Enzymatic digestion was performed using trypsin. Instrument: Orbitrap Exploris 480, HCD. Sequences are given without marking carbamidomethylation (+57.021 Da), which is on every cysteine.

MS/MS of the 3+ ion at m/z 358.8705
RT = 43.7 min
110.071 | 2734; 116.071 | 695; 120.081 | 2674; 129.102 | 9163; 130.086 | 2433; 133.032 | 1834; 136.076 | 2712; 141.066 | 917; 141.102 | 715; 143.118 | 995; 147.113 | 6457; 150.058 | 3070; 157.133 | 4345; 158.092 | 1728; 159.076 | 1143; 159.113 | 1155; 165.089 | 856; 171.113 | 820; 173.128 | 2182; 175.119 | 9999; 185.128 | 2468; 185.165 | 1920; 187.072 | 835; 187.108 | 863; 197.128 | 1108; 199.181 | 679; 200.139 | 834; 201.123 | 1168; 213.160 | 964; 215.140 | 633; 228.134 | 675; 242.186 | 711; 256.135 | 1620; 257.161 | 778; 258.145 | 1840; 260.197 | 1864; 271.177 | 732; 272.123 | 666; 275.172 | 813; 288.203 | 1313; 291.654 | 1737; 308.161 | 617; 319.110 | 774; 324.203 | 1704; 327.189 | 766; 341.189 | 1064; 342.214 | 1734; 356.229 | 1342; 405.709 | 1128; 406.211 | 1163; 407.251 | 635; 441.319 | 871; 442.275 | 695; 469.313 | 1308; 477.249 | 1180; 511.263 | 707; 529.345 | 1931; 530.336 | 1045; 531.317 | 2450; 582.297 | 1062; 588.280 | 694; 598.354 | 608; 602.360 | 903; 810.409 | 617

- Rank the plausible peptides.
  {"KLGGLEAMQK": "99%"}

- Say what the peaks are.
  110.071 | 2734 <unknown>; 116.071 | 695 <unknown>; 120.081 | 2674 <unknown>; 129.102 | 9163 <y1-H2O>; 130.086 | 2433 <y1-NH3>; 133.032 | 1834 <unknown>; 136.076 | 2712 <unknown>; 141.066 | 917 <unknown>; 141.102 | 715 <b3-H2O^2>; 143.118 | 995 <unknown>; 147.113 | 6457 <y1>; 150.058 | 3070 <unknown>; 157.133 | 4345 <unknown>; 158.092 | 1728 <unknown>; 159.076 | 1143 <unknown>; 159.113 | 1155 <unknown>; 165.089 | 856 <unknown>; 171.113 | 820 <unknown>; 173.128 | 2182 <unknown>; 175.119 | 9999 <unknown>; 185.128 | 2468 <unknown>; 185.165 | 1920 <unknown>; 187.072 | 835 <unknown>; 187.108 | 863 <unknown>; 197.128 | 1108 <unknown>; 199.181 | 679 <unknown>; 200.139 | 834 <unknown>; 201.123 | 1168 <unknown>; 213.160 | 964 <unknown>; 215.140 | 633 <unknown>; 228.134 | 675 <unknown>; 242.186 | 711 <b2>; 256.135 | 1620 <unknown>; 257.161 | 778 <y2-H2O>; 258.145 | 1840 <y2-NH3>; 260.197 | 1864 <unknown>; 271.177 | 732 <unknown>; 272.123 | 666 <unknown>; 275.172 | 813 <y2>; 288.203 | 1313 <unknown>; 291.654 | 1737 <unknown>; 308.161 | 617 <unknown>; 319.110 | 774 <unknown>; 324.203 | 1704 <unknown>; 327.189 | 766 <unknown>; 341.189 | 1064 <unknown>; 342.214 | 1734 <unknown>; 356.229 | 1342 <b4>; 405.709 | 1128 <unknown>; 406.211 | 1163 <y3>; 407.251 | 635 <unknown>; 441.319 | 871 <a5>; 442.275 | 695 <unknown>; 469.313 | 1308 <b5>; 477.249 | 1180 <y4>; 511.263 | 707 <unknown>; 529.345 | 1931 <unknown>; 530.336 | 1045 <unknown>; 531.317 | 2450 <unknown>; 582.297 | 1062 <unknown>; 588.280 | 694 <y5-H2O>; 598.354 | 608 <b6>; 602.360 | 903 <unknown>; 810.409 | 617 <unknown>

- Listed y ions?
  y1, y2, y3 and y4.

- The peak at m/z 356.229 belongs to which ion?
  You are looking at b4 at m/z 356.229, which corresponds to the first 4 residues (KLGG), charge 1+.

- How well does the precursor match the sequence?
  -0.6 ppm, based on a calculated m/z of 358.8707.

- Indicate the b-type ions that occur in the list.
  b2, b4, b5 and b6.